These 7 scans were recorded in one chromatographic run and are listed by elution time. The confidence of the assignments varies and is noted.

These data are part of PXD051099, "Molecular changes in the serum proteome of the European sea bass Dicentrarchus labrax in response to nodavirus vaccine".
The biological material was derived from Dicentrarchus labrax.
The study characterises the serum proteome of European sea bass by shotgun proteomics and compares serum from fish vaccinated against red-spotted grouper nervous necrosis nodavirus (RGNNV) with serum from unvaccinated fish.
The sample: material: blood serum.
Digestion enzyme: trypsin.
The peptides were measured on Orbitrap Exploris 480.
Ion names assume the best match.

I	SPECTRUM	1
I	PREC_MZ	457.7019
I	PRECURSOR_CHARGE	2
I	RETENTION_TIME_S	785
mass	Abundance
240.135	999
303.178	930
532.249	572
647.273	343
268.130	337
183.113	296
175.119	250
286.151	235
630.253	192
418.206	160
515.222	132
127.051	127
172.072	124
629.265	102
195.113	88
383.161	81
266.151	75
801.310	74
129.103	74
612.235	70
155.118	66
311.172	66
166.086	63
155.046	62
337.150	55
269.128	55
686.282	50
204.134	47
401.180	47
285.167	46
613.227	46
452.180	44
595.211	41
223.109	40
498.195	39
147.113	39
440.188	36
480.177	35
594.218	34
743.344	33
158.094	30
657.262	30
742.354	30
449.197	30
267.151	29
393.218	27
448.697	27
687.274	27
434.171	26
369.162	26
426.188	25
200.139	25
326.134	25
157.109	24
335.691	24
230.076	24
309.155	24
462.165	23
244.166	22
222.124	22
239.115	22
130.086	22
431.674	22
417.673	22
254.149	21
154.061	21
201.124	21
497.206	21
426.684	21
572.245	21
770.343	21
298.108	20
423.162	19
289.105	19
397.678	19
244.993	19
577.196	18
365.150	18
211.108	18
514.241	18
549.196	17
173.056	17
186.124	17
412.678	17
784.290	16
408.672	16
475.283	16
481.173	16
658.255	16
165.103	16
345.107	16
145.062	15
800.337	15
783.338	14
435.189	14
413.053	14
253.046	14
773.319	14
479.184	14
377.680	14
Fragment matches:
175.12	y1 +R
303.18	y2 +Q
418.21	y3 +D
532.25	y4 +N
647.27	y5 +D
155.05	b2 +GN[Ammonia-loss]
268.13	b3 +I
383.16	b4 +D
497.21	b5 +N
612.24	b6 +D
157.11	y1-H2O
158.09	y1-NH3
285.17	y2-H2O
286.15	y2-NH3
401.18	y3-NH3
514.24	y4-H2O
515.22	y4-NH3
629.27	y5-H2O
630.25	y5-NH3
742.35	y6-H2O
743.34	y6-NH3
365.15	b4-H2O
479.18	b5-H2O
480.18	b5-NH3
594.22	b6-H2O
595.21	b6-NH3
127.05	a2
240.14	a3
448.70	parent-H2O++
449.20	parent-NH3++
183.11	internal N[Ammonia-loss]I-CO
211.11	internal N[Ammonia-loss]I
230.08	internal DN
326.13	internal N[Ammonia-loss]ID
345.11	internal DND
First choice: GN[Ammonia-loss]IDNDQR
ID confidence: 0.50
Close rivals: none of these, 0.50
Neutral mass: 913.389 Da

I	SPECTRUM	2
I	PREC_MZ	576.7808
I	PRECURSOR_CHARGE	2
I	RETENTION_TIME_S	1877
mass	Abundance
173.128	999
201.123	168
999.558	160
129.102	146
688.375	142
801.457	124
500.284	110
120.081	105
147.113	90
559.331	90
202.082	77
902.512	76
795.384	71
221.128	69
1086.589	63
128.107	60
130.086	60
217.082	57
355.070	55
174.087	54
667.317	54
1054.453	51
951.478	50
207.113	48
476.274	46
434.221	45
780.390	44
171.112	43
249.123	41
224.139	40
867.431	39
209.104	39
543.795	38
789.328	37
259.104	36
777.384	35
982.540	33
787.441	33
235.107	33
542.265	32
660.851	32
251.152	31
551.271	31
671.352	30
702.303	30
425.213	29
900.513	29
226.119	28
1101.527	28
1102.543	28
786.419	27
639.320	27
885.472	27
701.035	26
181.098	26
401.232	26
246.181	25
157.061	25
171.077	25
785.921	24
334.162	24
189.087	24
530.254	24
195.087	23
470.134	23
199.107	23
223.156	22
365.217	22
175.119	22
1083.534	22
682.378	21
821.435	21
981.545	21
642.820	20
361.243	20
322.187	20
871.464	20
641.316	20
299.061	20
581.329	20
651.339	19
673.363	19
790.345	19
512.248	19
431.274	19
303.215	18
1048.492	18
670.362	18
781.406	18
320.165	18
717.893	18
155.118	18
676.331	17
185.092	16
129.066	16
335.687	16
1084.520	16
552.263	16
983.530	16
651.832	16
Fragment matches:
147.11	y1 +K
361.24	y3 +TL
476.27	y4 +D
795.38	y6 +TW[Dioxidation]
951.48	y8 +GV
202.08	b2 +NS
259.10	b3 +G
129.10	y1-H2O
130.09	y1-NH3
676.33	y5-H2O
777.38	y6-H2O
174.09	a2
First choice: NSGVTW[Dioxidation]DTLK
ID confidence: 0.40
Close rivals: none of these, 0.60
Neutral mass: 1151.547 Da

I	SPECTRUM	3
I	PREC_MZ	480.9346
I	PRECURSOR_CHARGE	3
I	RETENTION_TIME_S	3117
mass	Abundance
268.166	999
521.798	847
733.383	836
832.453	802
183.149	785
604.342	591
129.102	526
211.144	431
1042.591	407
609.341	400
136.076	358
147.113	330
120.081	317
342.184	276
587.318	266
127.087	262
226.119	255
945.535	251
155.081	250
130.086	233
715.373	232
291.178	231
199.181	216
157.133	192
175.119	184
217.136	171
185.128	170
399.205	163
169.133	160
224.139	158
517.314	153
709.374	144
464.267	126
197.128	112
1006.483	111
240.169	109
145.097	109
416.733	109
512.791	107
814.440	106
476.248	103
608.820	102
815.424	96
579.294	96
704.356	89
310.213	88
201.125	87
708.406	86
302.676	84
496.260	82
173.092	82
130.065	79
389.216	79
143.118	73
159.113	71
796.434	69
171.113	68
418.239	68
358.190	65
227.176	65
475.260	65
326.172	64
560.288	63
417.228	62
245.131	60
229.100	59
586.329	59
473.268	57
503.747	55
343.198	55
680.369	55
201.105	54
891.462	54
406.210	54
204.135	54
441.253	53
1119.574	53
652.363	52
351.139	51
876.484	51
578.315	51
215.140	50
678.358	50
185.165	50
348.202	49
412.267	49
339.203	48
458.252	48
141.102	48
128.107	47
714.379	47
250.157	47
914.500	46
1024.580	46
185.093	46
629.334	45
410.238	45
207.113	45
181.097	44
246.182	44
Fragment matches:
147.11	y1 +K
418.24	y3 +RD
517.31	y4 +V
604.34	y5 +S
302.68	y5++
733.38	y6 +E
832.45	y7 +V
416.73	y7++
945.54	y8 +I
473.27	y8++
1042.59	y9 +P
521.80	y9++
587.32	y10++ +M
155.08	b2 +T[Dehydrated]A
268.17	b3 +L
399.21	b4 +M
496.26	b5 +P
609.34	b6 +I
708.41	b7 +V
129.10	y1-H2O
130.09	y1-NH3
586.33	y5-H2O
715.37	y6-H2O
358.19	y6-H2O++
814.44	y7-H2O
815.42	y7-NH3
464.27	y8-H2O++
1024.58	y9-H2O
512.79	y9-H2O++
578.32	y10-H2O++
250.16	b3-H2O
127.09	a2
240.17	a3
475.26	parent-NH3+++
157.13	internal AL-CO
183.15	internal PI-CO
185.13	internal AL
201.11	internal MP-CO
211.14	internal PI
217.14	internal LM-CO
229.10	internal MP
245.13	internal LM
310.21	internal PIV
342.18	internal LMP
441.25	internal MPIV
First choice: T[Dehydrated]ALMPIVESVRDK
ID confidence: 0.85
Close rivals: none of these, 0.15
Modified residues: dehydration on T1 | Precursor error: +0.9 ppm | Species: Dicentrarchus labrax | Neutral mass: 1439.782 Da

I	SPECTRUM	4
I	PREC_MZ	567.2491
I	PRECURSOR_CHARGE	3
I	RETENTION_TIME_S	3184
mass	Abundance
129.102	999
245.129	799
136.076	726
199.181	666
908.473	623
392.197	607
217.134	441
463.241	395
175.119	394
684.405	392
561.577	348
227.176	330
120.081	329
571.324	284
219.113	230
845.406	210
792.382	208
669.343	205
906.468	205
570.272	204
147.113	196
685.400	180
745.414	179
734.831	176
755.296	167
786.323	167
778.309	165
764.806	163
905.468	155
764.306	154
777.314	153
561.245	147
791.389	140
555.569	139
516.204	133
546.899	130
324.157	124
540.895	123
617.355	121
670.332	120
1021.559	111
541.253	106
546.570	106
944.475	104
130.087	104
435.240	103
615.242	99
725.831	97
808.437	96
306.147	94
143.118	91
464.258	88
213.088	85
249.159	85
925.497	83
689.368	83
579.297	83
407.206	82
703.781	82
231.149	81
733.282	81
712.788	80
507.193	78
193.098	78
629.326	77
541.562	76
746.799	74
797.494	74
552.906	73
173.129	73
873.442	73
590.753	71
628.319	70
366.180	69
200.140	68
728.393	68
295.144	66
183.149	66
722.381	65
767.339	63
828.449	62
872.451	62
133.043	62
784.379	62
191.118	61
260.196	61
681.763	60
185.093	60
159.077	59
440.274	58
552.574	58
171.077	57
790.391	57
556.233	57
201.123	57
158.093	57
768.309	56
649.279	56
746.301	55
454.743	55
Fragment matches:
175.12	y1 +R
407.21	y3 +TM
570.27	y4 +Y
669.34	y5 +V
590.75	y10++
712.79	y12++ +ED
786.32	y13++ +F
516.20	b9++
158.09	y1-NH3
703.78	y12-H2O++
777.31	y13-H2O++
507.19	b9-H2O++
561.25	parent-H2O+++
561.58	parent-NH3+++
120.08	immonium F
136.08	immonium Y
First choice: KFEDGLSTDVYTMR plus a calcium ion in place of two protons (+37.947 Da), site not determined
ID confidence: 0.70
Close rivals: none of these, 0.30
Neutral mass: 1698.725 Da

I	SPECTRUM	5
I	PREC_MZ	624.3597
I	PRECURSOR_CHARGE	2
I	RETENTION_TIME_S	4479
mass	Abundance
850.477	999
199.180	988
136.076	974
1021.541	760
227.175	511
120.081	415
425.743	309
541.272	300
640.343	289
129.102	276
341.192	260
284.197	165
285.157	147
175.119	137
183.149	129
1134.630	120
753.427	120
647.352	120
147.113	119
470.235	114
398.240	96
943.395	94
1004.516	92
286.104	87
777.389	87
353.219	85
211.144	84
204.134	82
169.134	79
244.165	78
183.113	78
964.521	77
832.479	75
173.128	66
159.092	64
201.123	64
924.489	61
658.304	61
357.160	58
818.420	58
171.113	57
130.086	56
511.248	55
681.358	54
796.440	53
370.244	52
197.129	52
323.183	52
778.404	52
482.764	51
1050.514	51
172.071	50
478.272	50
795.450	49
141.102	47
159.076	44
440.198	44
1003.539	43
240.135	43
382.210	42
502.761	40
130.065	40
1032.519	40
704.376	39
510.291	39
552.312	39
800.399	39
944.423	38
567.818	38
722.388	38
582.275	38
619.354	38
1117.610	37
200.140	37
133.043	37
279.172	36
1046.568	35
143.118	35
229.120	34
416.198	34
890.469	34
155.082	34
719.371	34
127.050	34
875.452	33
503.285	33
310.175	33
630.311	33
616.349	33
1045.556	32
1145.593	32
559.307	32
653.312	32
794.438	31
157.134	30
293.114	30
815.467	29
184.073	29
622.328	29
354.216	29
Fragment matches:
147.11	y1 +K
204.13	y2 +G
341.19	y3 +H
470.24	y4 +E
541.27	y5 +A
640.34	y6 +V
753.43	y7 +L
850.48	y8 +P
425.74	y8++
964.52	y9 +N
482.76	y9++
1021.54	y10 +G
1134.63	y11 +L
567.82	y11++
227.18	b2 +IL
284.20	b3 +G
398.24	b4 +N
129.10	y1-H2O
130.09	y1-NH3
323.18	y3-H2O
622.33	y6-H2O
1003.54	y10-H2O
1004.52	y10-NH3
502.76	y10-NH3++
1117.61	y11-NH3
559.31	y11-NH3++
199.18	a2
370.24	a4
143.12	internal LG-CO
171.11	internal LG
172.07	internal GN
183.15	internal PL-CO
211.14	internal PL
285.16	internal LGN
382.21	internal LGNP
510.29	internal PLVAE
647.35	internal PLVAEH
First choice: ILGNPLVAEHGK
ID confidence: 0.99
Close rivals: none in contention
Modified residues: none | Precursor error: +1.2 ppm | Neutral mass: 1246.705 Da | Termini: one end was not made by the enzyme

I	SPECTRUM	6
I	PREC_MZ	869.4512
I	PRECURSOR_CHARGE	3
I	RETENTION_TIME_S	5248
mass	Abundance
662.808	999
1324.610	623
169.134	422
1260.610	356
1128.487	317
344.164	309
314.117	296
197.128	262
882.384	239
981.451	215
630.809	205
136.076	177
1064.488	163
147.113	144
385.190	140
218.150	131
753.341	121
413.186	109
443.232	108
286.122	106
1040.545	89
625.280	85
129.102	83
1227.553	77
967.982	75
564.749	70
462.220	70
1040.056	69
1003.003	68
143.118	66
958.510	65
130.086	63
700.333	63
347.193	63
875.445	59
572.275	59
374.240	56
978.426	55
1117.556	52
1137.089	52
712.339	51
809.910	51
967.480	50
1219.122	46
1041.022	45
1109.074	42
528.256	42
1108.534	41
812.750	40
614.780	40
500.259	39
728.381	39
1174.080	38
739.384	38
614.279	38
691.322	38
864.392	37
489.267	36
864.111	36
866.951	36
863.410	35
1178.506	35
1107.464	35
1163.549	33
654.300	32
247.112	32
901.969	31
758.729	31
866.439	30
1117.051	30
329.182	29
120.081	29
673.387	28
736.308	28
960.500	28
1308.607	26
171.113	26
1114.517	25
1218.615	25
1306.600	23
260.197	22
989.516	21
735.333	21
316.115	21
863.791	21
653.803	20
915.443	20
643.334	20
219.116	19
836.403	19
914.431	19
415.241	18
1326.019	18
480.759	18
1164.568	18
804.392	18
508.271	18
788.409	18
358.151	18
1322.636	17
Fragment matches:
147.11	y1 +K
260.20	y2 +I
374.24	y3 +N
489.27	y4 +D
673.39	y6 +AI
788.41	y7 +D
875.45	y8 +S
1322.64	y12
901.97	y16++
958.51	y17++ +I
1040.06	y18++ +Y
1137.09	y20++ +GH
1218.62	y21++ +Y
812.75	y21+++
171.11	b2 +GL
528.26	b5 +YGH
691.32	b6 +Y
804.39	b7 +I
960.50	b8 +R
480.76	b8++
728.38	b13++
809.91	b14++ +Y
866.44	b15++ +L
967.48	b17++ +SD
1003.00	b18++ +A
1117.05	b20++ +ID
1174.08	b21++ +N
129.10	y1-H2O
130.09	y1-NH3
1040.55	b9-NH3
1108.53	b20-NH3++
143.12	a2
500.26	a5
863.79	parent-NH3+++
136.08	immonium Y
967.98	b17++ M+1
1117.56	b20++ M+1
1219.12	y21++ M+1
First choice: GLYGHYIRPQVGNYLSDAIDNIK
ID confidence: 0.99
Close rivals: none in contention
Modified residues: none | Precursor error: +1.1 ppm | Species: Dicentrarchus labrax | Neutral mass: 2605.332 Da | Termini: one end was not made by the enzyme

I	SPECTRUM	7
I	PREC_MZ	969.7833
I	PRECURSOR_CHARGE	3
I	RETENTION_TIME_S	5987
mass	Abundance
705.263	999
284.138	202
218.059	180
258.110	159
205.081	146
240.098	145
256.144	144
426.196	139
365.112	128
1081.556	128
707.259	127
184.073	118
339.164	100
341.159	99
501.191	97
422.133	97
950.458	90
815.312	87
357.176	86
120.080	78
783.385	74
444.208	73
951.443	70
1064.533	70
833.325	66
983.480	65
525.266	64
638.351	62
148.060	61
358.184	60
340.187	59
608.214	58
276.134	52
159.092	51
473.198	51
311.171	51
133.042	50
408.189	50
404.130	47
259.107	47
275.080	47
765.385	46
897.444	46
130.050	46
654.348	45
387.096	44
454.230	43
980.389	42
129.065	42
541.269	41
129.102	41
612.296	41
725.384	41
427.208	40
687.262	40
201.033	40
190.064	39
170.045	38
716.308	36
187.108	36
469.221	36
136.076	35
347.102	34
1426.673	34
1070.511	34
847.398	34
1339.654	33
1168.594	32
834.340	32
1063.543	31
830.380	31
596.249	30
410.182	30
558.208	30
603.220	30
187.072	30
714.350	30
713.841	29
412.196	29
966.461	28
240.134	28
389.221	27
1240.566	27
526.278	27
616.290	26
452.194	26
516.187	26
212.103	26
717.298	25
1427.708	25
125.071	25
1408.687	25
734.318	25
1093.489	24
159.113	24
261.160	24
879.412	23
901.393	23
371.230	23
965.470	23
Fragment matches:
148.06	y1 +E
205.08	y2 +G
365.11	y3 +C[Carbamidomethyl]
422.13	y4 +G
608.21	y5 +W
705.26	y6 +P
833.33	y7 +Q
980.39	y8 +F
1093.49	y9 +I
258.11	b2 +EQ
357.18	b3 +V
444.21	b4 +S
541.27	b5 +P
654.35	b6 +L
783.39	b7 +E
897.44	b8 +N
1081.56	b10 +AI
1168.59	b11 +S
1339.65	b13 +GN
1426.67	b14 +S
130.05	y1-H2O
187.07	y2-H2O
347.10	y3-H2O
404.13	y4-H2O
687.26	y6-H2O
815.31	y7-H2O
240.10	b2-H2O
339.16	b3-H2O
426.20	b4-H2O
765.39	b7-H2O
879.41	b8-H2O
950.46	b9-H2O
951.44	b9-NH3
1063.54	b10-H2O
1064.53	b10-NH3
1408.69	b14-H2O
159.11	internal VS-CO
187.11	internal VS
190.06	internal GC[Carbamidomethyl]-CO
218.06	internal GC[Carbamidomethyl]
256.14	internal PW-CO
261.16	internal IF
275.08	internal GC[Carbamidomethyl]G
276.13	internal FQ
284.14	internal PW
340.19	internal PLE
341.16	internal PWG
371.23	internal GSLI
389.22	internal IFQ
412.20	internal QPW
454.23	internal PLEN
469.22	internal QPWG
501.19	internal PWGC[Carbamidomethyl]
525.27	internal PLENA
638.35	internal PLENAI
120.08	immonium F
133.04	immonium C(cam)
159.09	immonium W
First choice: EQVSPLENAISGNSMGSLIFQPWGC[Carbamidomethyl]GE
ID confidence: 0.99
Close rivals: none in contention
Modified residues: carbamidomethylation on C25 | Precursor error: +2.3 ppm | Species: Dicentrarchus labrax | Neutral mass: 2906.328 Da | Termini: one end was not made by the enzyme